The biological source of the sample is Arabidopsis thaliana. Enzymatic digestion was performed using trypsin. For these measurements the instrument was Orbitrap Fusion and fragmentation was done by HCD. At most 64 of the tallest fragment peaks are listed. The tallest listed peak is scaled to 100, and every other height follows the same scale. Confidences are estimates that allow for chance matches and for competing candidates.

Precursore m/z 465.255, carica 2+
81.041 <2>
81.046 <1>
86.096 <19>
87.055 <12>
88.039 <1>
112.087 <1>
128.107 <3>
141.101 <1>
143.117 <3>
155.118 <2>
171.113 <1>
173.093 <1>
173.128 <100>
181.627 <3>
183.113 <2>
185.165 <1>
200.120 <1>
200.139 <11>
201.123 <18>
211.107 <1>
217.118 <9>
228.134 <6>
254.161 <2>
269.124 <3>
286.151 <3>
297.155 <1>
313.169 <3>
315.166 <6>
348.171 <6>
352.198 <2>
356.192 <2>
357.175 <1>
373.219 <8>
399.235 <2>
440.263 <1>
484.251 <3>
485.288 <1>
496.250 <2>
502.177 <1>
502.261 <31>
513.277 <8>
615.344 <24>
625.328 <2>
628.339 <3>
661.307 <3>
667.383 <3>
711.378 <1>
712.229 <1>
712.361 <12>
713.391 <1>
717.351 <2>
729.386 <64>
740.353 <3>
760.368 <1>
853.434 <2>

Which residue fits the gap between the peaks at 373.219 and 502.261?
They sit 129.042 apart, and that matches glutamate (E) (residue mass 129.043).

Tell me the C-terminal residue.
T, threonine.

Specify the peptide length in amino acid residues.
Residue count: 8.

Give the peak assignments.
| m/z | ion |
|---|---|
| 217.118 | y2 |
| 373.219 | y3 |
| 502.261 | y4 |
| 615.344 | y5 |
| 729.386 | y6 |
| 201.123 | b2 |
| 315.166 | b3 |
| 713.391 | b6 |
| 356.192 | y3-NH3 |
| 484.251 | y4-H2O |
| 711.378 | y6-H2O |
| 712.361 | y6-NH3 |
| 183.113 | b2-H2O |
| 297.155 | b3-H2O |
| 173.128 | a2 |
| 200.139 | int. LN-CO |
| 228.134 | int. LN |
| 254.161 | int. RP |
| 286.151 | int. ER |
| 357.175 | int. NIE |
| 399.235 | int. IER |
| 513.277 | int. NIER |
| 86.096 | immonium L/I |
| 87.055 | immonium N |
| 112.087 | immonium R-NH3 |

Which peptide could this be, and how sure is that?
SLNIERPT
Reliability: 0.99
Could also be: none close

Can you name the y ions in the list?
y2, y3, y4, y5 and y6.

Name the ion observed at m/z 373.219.
m/z 373.219 is due to y3, that is, the last 3 residues (RPT), charge 1+.

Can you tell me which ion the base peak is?
What appears at m/z 173.128 is a2, namely the first 2 residues (SL), charge 1+, minus CO.